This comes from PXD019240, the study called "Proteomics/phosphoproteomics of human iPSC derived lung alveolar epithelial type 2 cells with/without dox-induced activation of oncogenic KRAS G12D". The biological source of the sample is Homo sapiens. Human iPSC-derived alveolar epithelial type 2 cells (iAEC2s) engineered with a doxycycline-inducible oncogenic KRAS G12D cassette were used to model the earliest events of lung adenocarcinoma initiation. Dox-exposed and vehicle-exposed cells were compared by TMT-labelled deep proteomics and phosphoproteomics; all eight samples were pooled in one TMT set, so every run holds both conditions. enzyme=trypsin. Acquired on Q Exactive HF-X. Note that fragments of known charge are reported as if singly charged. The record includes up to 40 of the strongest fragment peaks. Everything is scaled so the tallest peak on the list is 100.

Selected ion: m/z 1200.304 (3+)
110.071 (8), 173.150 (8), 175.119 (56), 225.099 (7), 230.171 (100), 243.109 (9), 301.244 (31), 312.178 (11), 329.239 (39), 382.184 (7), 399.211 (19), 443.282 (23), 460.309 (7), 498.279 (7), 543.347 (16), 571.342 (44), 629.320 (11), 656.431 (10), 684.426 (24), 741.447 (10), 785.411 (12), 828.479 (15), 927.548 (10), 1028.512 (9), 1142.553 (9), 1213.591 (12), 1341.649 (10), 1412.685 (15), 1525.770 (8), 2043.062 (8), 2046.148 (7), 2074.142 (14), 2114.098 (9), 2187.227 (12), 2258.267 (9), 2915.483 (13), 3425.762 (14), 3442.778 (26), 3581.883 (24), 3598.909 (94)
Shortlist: {"(tmt)-VNQIGSVTESLQAC(cam)K(tmt)LAQANGWGVMVSHR": 0.99}
Modifications: a TMT 6/10/11-plex tag on the N-terminus, carbamidomethylation on C14 and a TMT 6/10/11-plex tag on K15
Formula: C149[13C]8H258N44[15N]2O46S2
Matched intensity: 90%
Bonds covered: 21 of 28
Protein: Alpha-enolase (ENO1, P06733)
Organism: Homo sapiens
Residues the ladder does not order: T8-Q12, C14-K15, G21-W22, G23-V24
Fragment matches: 110.07 imm(H) | 175.12 y1 | 225.10 internal SH | 230.17 intact tag | 243.11 internal NQ | 301.24 a1 | 312.18 y2 | 329.24 b1 | 382.18 y3-NH3 | 399.21 y3 | 443.28 b2 | 498.28 y4 | 543.35 a3 | 571.34 b3 | 629.32 y5 | 656.43 a4 | 684.43 b4 | 741.45 b5 | 785.41 y7 | 828.48 b6 | 927.55 b7 | 1028.51 y9 | 1142.55 y10 | 1213.59 y11 | 1341.65 y12 | 1412.69 y13 | 1525.77 y14 | 2043.06 y16 | 2046.15 a15 | 2074.14 b15 | 2114.10 y17 | 2187.23 b16 | 2258.27 b17 | 2915.48 y25 | 3598.91 precursor